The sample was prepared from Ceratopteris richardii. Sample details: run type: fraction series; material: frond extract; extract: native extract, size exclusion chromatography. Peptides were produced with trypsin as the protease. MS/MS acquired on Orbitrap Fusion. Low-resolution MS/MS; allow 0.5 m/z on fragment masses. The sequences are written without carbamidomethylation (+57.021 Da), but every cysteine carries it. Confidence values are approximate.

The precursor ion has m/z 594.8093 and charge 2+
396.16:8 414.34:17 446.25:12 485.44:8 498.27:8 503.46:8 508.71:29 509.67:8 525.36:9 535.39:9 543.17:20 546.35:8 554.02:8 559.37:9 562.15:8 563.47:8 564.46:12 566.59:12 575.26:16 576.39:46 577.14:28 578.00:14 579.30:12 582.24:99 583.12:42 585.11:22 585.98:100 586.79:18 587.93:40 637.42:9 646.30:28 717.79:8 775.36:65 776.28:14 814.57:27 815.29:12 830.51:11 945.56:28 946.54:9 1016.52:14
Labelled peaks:
- y4, 446.25
- y5, 575.26
- y6, 646.30
- y7, 775.36
- y9, 945.56
- y10, 1016.52
- y10(2+), 508.71
- y11(2+), 559.37
- b5, 414.34
- b6, 543.17
- b5-18, 396.16
- precursor-18(2+), 585.98
- y7 iso1, 776.28
- y9 iso1, 946.54
Shortlist: {"ATAGLEAEDIAK": 0.99}
Mods: none
Calculated mass: 1187.6034 Da
Error: +0.6 ppm
Bonds covered: 7 of 11
Protein: Glycine cleavage system P protein (KP509_33G048300, A0A8T2QQG9)
Residues: 889-900
Protein's organism: Ceratopteris richardii
Observed mass: 1187.604 Da